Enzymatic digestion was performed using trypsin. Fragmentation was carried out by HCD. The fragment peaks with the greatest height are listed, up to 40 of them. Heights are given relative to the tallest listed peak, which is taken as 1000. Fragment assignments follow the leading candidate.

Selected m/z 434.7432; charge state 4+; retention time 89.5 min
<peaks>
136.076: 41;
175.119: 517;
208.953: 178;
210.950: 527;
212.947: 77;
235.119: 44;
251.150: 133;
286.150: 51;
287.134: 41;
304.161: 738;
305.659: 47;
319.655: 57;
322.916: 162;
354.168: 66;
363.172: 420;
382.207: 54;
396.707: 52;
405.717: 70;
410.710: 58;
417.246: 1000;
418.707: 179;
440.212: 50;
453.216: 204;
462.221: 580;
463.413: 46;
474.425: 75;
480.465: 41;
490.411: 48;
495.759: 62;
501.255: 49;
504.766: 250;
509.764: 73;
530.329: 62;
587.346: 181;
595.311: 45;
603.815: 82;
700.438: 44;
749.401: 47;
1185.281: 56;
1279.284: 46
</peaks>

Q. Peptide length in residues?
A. 15 residues in total.

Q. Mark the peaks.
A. 175.119 y1 +R | 304.161 y2 +E | 417.246 y3 +L | 530.329 y4 +L | 587.346 y5 +G | 700.438 y6 +L | 418.707 b7^2 | 462.221 b8^2 +S | 603.815 b11^2 +ILG | 286.150 y2-H2O | 287.134 y2-NH3 | 453.216 b8-H2O^2 | 509.764 b9-H2O^2 | 235.119 int PH | 251.150 int HL | 136.076 immonium Y

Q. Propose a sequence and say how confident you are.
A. TPHLYSHSILGLLER [very high, 99%]

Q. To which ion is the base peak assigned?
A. m/z 417.246 corresponds to y3, i.e. the last 3 residues (LER), charge 1+.

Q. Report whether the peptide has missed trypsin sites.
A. None present.

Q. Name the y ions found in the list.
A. y1, y2, y3, y4, y5 and y6.